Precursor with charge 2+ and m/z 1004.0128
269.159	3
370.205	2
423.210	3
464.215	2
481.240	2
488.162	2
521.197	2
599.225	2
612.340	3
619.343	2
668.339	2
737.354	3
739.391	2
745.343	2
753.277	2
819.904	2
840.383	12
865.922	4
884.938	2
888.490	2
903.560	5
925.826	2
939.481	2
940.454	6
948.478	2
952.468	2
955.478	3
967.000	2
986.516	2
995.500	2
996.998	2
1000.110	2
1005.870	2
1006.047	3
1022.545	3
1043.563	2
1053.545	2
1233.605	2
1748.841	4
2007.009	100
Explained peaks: y5 at 668.339, y6 +D(cam) at 840.383, y7 +V at 939.481, b3 +LQQ at 370.205, b5 +EL at 612.340, b8 +DDL at 955.478, y3-NH3 at 423.210, y14-NH3 at 1748.841, b4-H2O at 481.240, precursor-NH3 2+ at 995.500, precursor at 2007.009
Likeliest peptide: LQQELDDLLVD(cam)LDHQR (confidence 35%)
Measured neutral mass: 2006.011 Da

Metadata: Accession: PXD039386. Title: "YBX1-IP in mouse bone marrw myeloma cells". Sample origin: Mus musculus. Sample conditions: material: bone marrow myeloma cells; treatment: immunoprecipitation with anti-YBX1 antibody; extract: YBX1 immunoprecipitate, in-gel trypsin digest. Enzymatic digestion was performed using trypsin. Fragmentation: CID; instrument: Q Exactive HF.